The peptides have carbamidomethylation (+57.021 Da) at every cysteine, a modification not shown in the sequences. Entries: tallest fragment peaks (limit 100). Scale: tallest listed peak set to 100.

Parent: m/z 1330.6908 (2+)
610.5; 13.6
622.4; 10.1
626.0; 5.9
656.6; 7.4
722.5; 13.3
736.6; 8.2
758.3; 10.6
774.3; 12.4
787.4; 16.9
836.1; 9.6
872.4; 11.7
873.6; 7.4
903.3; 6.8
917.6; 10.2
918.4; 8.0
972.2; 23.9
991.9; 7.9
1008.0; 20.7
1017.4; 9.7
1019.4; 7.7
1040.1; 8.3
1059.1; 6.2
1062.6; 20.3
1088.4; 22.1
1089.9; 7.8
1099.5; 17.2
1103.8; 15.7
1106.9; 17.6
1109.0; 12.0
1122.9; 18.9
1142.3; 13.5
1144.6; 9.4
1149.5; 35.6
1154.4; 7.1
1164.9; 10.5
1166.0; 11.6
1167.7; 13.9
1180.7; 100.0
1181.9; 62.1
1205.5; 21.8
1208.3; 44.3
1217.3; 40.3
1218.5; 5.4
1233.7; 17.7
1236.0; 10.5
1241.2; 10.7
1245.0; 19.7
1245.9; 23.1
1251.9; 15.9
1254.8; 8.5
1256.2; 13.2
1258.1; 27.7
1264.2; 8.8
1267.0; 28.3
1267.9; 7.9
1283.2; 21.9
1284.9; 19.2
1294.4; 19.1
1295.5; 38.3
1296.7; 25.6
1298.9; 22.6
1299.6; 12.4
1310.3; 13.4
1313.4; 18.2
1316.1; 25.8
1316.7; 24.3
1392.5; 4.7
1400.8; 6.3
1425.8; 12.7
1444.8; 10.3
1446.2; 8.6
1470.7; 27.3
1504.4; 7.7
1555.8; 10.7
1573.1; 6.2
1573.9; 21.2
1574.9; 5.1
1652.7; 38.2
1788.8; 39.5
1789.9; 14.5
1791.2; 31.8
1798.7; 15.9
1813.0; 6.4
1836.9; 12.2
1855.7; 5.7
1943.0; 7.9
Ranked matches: {"KGDPIVFDTDEQPRAETTLEALSK": 0.99}
Formula: C115H186N30O42 | Precursor mass error: +12.4 ppm | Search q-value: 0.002 | Order taken from the database: K1-D3, P4-V6, F7-D8, T9-D10, Q12-R14, A15-E16, T17-K24
Marked peaks: 610.5 (b6); 722.5 (y13^2); 872.4 (b8); 1062.6 (y10); 1088.4 (b10); 1180.7 (y21^2); 1217.3 (b11); 1425.8 (y13-H2O or b13-NH3); 1555.8 (y14-NH3); 1652.7 (b15-NH3); 1788.8 (y16); 1789.9 (y16 iso1); 1798.7 (b16)

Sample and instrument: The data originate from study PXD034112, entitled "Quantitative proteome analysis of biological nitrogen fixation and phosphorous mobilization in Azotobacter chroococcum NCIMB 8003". Cells washed in phosphate buffer, sonicated, proteins precipitated with 2D Clean-Up kit, resuspended in urea buffer; label-free LC-MS/MS on Orbitrap Fusion. Sample details: organism: Azotobacter chroococcum; strain: NCIMB 8003; material: cells. Proteins were proteolysed with trypsin. The peptide ions were fragmented by CID; the mass spectrometer was Orbitrap Fusion. MS2 resolution: low (0.5 m/z tolerance).